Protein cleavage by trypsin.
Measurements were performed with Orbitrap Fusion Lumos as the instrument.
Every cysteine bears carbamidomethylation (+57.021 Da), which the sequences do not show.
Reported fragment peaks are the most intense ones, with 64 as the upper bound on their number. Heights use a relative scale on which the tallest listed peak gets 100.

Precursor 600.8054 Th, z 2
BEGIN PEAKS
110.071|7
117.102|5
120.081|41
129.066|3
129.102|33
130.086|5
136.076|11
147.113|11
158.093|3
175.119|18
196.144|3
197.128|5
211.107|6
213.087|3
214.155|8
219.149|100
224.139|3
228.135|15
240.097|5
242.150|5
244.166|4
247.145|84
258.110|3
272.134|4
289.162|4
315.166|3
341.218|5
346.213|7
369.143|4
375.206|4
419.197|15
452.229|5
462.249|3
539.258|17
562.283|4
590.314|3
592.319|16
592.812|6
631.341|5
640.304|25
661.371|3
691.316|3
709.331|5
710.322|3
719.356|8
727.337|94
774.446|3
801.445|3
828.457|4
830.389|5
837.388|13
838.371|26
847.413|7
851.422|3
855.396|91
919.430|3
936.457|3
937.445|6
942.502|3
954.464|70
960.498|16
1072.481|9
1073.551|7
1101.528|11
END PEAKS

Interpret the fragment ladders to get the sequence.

From precursor m/z 600.8054 and charge 2+, the neutral mass comes to 1199.596 Da.

y-ion ladder, read starting at the C-terminus, from H2O plus a proton (19.018):
y1 175.119: +156.101 = R
y2 289.162: +114.043 = N
y3 452.229: +163.067 = Y
y4 539.258: +87.029 = S
y5 640.304: +101.046 = T
y6 727.337: +87.033 = S
y7 855.396: +128.059 = Q
y8 954.464: +99.068 = V
y9 1101.528: +147.064 = F
Last y -> MH+ (whole peptide): 99.08 = V

From the N-terminus, the b series, with one proton (1.007) as its origin:
b2 247.145: +246.138 = a gap that may be F + V (this step gives no order)
b3 346.213: +99.068 = V

The matching sequence is VFVQSTSYNR, which has a calculated mass of 1199.593 Da.

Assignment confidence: confident, 99%
Fragment ions: 120.081 imm. F, 136.076 imm. Y, 158.093 y1-NH3, 175.119 y1, 219.149 a2, 228.135 internal-VQ, 247.145 b2, 272.134 y2-NH3, 289.162 y2, 315.166 internal-VQS, 346.213 b3, 375.206 internal-FVQ, 419.197 y7-H2O^2, 452.229 y3, 539.258 y4, 640.304 y5, 709.331 y6-H2O, 727.337 y6, 837.388 y7-H2O, 838.371 y7-NH3, 855.396 y7, 936.457 y8-H2O, 937.445 y8-NH3, 954.464 y8, 1101.528 y9